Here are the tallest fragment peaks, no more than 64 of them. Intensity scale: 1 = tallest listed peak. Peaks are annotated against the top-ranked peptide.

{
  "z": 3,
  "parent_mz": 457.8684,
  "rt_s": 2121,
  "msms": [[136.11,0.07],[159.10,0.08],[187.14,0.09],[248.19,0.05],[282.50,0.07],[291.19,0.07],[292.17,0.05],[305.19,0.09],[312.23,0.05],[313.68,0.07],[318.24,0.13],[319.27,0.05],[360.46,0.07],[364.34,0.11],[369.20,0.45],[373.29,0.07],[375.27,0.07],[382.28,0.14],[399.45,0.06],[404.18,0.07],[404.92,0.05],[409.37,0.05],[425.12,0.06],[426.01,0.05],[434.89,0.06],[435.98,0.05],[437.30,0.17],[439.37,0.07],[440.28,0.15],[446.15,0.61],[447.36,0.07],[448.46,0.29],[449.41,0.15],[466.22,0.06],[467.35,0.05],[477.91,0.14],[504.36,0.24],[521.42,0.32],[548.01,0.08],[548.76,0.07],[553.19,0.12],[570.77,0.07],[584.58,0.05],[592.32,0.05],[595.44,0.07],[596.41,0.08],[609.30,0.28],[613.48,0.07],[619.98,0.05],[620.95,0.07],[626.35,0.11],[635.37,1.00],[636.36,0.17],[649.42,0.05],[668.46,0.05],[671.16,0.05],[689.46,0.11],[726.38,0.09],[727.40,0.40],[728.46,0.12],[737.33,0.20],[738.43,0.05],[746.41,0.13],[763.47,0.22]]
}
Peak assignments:
mz,ion
375.27,y3+ +VEK
504.36,y4+ +E
635.37,y5+ +M
763.47,y6+ +Q
382.28,y6++
620.95,y10++
446.15,b4+
609.30,b5+ +Y
305.19,b5++
737.33,b6+ +Q
369.20,b6++
548.76,b9++ +MEV
746.41,y6-NH3+
318.24,b3+ or y5++
136.11,imm. Y
636.36,y5+ iso1
738.43,b6+ iso1
Shortlist:
1) MADQYQMEVEK	99%
Modifications: none
Formula: C57H90N14O21S2
Monoisotopic mass: 1370.5846 Da
Precursor error: -0.9 ppm
Bond coverage: 7 of 10
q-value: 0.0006
Measured neutral mass: 1370.583 Da
Residues whose order the peaks leave open: A2-Q4, E10-K11

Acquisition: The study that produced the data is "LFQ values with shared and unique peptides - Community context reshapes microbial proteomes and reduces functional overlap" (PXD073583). Cell pellets sonicated, proteins separated by SDS-PAGE with in-gel digestion, or S-Trap plus basic pH reversed-phase fractionation for pairwise pellets; supernatants enriched with StrataClean beads then gel. C18 nanoLC, CID data-dependent MS/MS on LTQ Orbitrap, Velos Pro or Elite. Sample conditions: medium: YCFA medium. Digestion was done with trypsin. Fragmentation was carried out by CID. Expect fragment mass errors of up to 0.5 m/z.